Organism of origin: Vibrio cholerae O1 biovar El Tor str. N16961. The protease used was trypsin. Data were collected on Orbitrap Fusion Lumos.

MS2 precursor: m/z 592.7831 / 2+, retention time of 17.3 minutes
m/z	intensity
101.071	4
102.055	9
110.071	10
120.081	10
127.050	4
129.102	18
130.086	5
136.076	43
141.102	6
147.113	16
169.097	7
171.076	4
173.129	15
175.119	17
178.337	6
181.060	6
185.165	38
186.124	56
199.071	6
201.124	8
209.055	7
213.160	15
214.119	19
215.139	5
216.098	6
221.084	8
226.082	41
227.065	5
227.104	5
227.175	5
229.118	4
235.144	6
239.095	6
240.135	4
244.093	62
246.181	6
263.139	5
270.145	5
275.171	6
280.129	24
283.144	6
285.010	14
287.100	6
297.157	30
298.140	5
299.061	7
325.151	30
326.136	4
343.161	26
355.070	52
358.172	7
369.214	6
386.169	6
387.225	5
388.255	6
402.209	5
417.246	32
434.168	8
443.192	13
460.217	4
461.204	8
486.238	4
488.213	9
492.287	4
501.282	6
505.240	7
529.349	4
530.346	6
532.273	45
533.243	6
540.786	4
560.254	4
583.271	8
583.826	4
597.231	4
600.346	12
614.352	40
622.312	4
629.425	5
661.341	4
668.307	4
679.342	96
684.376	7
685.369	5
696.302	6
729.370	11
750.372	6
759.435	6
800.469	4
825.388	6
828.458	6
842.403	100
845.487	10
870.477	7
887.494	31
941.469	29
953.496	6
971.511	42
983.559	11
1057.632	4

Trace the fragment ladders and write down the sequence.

The uncharged mass of the precursor at m/z 592.7831 (2+) is 1183.552 Da.

With water plus a proton (19.018) as the starting point, the y ladder from the C-terminus reads:
y1 147.113: +128.095 = K
y2 246.181: +99.068 = V
y4 417.246: +171.065 = perhaps G + N (order unknown)
y5 532.273: +115.027 = D
y6 679.342: +147.069 = F
y7 842.403: +163.061 = Y
y8 941.469: +99.066 = V
Subtract the last y ion from the whole peptide (MH+): 243.09 = perhaps D + Q, or E + N, or G + W (order unknown)

b-ion series, N-terminus onward, starting at 1.007 (a proton):
b2 244.093: +243.086 = perhaps D + Q, or E + N, or G + W (order unknown)
b3 343.161: +99.068 = V

Partial sequence: [gap 243.086]VYFD[gap 171.065]VK.

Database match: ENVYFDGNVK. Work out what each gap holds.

243.086 Da is EN, whose residues add up to 243.086.
171.065 Da is GN, whose residues add up to 171.064.
Its calculated mass is 1183.551 Da, and the precursor gives 1183.552.

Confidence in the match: 99%
Marked peaks:
102.055 → a1+
120.081 → imm. F
129.102 → y1-H2O+
130.086 → y1-NH3+
136.076 → imm. Y
147.113 → y1+
186.124 → int(NV-CO)
214.119 → int(NV)
216.098 → a2+
226.082 → b2-H2O+
227.065 → b2-NH3+
235.144 → int(VY-CO)
244.093 → b2+
246.181 → y2+
263.139 → int(VY)
287.100 → int(DGN)
325.151 → b3-H2O+
326.136 → b3-NH3+
343.161 → b3+
386.169 → int(DGNV)
417.246 → y4+
434.168 → int(FDGN)
488.213 → b4-H2O+
532.273 → y5+
679.342 → y6+
842.403 → y7+
941.469 → y8+